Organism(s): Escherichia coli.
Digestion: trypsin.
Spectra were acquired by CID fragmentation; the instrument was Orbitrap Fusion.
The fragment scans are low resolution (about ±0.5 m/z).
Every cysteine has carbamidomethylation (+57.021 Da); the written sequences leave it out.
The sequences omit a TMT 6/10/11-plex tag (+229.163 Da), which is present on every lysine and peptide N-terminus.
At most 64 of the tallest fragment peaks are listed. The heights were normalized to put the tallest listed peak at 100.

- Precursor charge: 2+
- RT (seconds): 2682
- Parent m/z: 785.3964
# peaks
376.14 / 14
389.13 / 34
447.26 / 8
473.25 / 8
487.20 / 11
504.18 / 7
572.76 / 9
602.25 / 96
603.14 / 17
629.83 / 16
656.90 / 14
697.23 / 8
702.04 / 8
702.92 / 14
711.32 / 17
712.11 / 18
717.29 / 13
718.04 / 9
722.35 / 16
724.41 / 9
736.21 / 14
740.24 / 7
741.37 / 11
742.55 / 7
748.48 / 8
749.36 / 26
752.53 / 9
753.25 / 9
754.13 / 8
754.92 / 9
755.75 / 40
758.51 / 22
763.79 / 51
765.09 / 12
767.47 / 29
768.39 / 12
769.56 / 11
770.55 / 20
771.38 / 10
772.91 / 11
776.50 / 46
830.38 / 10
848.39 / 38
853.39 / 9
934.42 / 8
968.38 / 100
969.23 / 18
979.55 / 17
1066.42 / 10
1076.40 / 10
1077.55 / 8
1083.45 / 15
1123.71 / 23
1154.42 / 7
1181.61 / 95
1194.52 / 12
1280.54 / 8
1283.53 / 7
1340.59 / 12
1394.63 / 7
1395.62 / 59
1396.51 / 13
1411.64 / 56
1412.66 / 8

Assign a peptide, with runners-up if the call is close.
{"GSIDFVMSDVDR": 0.99}

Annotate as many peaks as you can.
389.13 = y3, 487.20 = b3 or y4-NH3, 504.18 = y4, 602.25 = b4, 603.14 = b4 isotope, 722.35 = y6, 749.36 = b5, 776.50 = precursor-H2O^2+, 830.38 = b6-H2O, 848.39 = b6, 968.38 = y8, 969.23 = y8 isotope, 979.55 = b7, 1066.42 = b8 or y9-NH3, 1083.45 = y9, 1181.61 = b9, 1280.54 = b10, 1283.53 = y11, 1395.62 = b11, 1396.51 = b11 isotope